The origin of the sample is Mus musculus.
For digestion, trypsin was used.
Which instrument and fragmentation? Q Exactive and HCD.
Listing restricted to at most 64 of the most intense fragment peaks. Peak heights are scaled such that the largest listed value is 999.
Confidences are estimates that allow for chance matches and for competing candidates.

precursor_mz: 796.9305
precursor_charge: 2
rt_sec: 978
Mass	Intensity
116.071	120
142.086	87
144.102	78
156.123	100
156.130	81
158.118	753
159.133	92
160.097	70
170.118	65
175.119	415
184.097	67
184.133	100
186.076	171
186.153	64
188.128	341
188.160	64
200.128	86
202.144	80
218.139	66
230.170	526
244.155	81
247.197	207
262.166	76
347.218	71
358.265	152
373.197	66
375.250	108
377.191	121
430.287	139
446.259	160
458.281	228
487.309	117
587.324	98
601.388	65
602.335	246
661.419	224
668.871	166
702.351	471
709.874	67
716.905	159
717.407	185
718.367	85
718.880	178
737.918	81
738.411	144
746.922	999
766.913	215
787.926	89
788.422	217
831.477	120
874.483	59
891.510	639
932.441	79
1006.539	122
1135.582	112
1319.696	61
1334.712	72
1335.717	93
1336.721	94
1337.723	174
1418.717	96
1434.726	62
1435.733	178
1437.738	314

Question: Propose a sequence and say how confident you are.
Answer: {"[TMT6plex]-K[Succinyl]EDTEK[TMT6plex]ER": "90%"}

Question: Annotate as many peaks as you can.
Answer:
y1: 175.119
intact tag: 230.170
a1: 430.287
y5^2: 446.259
b1: 458.281
b2: 587.324
y3: 661.419
b3: 702.351
b7^2: 709.874
p-H2O^2: 787.926
p-NH3^2: 788.422
y5-NH3: 874.483
y5: 891.510
b5: 932.441
y6: 1006.539
y7: 1135.582

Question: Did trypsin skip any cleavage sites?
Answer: Yes: after K6 (1 in all).